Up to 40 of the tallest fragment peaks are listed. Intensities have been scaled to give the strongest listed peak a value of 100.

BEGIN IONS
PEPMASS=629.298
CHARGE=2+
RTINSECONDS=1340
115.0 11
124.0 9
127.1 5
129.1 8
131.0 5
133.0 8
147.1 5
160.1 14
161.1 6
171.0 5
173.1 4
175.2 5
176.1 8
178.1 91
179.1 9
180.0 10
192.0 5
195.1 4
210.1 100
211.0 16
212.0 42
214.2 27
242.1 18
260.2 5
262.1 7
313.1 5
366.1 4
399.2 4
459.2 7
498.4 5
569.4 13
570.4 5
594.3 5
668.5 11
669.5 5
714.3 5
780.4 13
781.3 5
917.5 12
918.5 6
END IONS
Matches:
#1 (cam)-ALVHGEGTC(cam)EK (prob. 25%)
Neutral mass: 1256.581 Da
Annotation: a2 at 214.2; b2 at 242.1; y7 at 780.4; y8 at 917.5; b1 at 129.1; y8 2+ at 459.2; y8 isotope at 918.5; y7 isotope at 781.3; y1 at 147.1; y5 at 594.3

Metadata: The proteins had been digested by trypsin. Ions fragmented via HCD. Fragment tolerance: 0.5 m/z.